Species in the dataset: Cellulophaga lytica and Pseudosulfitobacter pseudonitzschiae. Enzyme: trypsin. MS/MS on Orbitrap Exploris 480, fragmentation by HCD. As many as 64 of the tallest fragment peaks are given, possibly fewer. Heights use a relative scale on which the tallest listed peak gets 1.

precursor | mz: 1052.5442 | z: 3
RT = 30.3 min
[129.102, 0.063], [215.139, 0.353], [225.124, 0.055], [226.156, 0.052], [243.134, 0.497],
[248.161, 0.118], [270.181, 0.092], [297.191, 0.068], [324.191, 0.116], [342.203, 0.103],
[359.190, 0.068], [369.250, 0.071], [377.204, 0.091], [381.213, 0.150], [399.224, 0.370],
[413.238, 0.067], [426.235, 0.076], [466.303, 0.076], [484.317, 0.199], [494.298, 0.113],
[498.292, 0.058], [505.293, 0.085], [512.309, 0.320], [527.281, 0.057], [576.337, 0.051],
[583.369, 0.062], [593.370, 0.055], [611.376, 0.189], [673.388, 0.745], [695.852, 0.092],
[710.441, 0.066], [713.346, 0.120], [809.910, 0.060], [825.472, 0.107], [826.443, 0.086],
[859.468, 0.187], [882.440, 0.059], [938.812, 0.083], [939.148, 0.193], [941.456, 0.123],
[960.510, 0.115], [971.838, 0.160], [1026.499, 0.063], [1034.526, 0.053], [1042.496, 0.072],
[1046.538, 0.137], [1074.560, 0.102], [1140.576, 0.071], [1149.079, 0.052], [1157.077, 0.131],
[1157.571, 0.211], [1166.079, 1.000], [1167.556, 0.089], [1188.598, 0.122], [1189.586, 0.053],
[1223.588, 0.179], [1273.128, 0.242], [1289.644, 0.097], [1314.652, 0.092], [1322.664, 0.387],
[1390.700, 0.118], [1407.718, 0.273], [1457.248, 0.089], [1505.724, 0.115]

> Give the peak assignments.
y2 248.161, y3 377.204, y5 576.337, y6 673.388, y7 859.468, y8 960.510, y9 1074.560, y10 1188.598, y11 1289.644, y12 1390.700, y12(2+) 695.852, y13 1505.724, y14(2+) 809.910, y21(2+) 1166.079, y22(2+) 1223.588, y23(2+) 1273.128, y24(2+) 1322.664, y26(2+) 1407.718, y26(3+) 938.812, y27(2+) 1457.248, y27(3+) 971.838, b2 243.134, b3 342.203, b4 399.224, b5 512.309, b6 611.376, b7 710.441, b8 825.472, b22(2+) 1149.079, y1-18 129.102, y3-18 359.190, y21-18(2+) 1157.077, y21-17(2+) 1157.571, b2-18 225.124, b3-18 324.191, b4-18 381.213, b5-18 494.298, b6-18 593.370, b22-17(2+) 1140.576, a2 215.139, a5 484.317, parent-18(3+) 1046.538, PK internal 226.156, LVG internal 270.181, PKA internal 297.191, VGIV internal 369.250, PKAE internal 426.235, PKAET internal 527.281, y26(3+)+i 939.148

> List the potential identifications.
ELVGIVVDPKAETADIDTTNNTWPAKETK (0.99)